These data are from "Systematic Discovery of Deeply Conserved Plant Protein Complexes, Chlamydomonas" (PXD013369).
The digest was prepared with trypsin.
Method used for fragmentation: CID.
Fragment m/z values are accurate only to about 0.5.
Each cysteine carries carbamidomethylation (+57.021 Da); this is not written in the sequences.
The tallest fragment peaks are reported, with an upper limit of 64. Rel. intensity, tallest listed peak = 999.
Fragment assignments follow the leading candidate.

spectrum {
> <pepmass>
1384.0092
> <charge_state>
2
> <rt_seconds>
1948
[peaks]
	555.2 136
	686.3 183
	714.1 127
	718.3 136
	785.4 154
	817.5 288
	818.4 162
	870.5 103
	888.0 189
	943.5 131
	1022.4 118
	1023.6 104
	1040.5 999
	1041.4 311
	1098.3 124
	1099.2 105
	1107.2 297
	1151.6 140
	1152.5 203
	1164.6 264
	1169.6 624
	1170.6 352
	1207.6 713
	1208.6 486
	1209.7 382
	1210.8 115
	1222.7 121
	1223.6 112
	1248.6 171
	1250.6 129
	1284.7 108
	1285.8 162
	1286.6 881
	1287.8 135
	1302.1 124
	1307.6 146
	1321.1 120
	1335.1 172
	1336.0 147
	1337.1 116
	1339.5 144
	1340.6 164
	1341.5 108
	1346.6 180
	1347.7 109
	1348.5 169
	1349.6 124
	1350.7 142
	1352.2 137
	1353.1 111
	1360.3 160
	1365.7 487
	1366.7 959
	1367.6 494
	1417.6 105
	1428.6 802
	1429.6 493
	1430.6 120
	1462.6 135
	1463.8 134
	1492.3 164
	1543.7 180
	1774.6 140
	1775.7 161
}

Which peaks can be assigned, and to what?
* 555.2 = b5+
* 686.3 = y13++
* 714.1 = y6+
* 718.3 = b6+
* 785.4 = y7+
* 888.0 = y17++
* 943.5 = y9+
* 1022.4 = y10-H2O+
* 1040.5 = y10+
* 1041.4 = y10+ M+1
* 1107.2 = y20++
* 1152.5 = y11-NH3+
* 1164.6 = y21++
* 1169.6 = y11+
* 1170.6 = y11+ M+1
* 1284.7 = y12+
* 1339.5 = b11+
* 1428.6 = y14+
* 1429.6 = y14+ M+1
* 1543.7 = y15+
* 1774.6 = y17+
* 1775.7 = y17+ M+1

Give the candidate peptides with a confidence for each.
(pyro)-QVNDDYCDCADGSDEPGTAACHNGR (confidence 99%)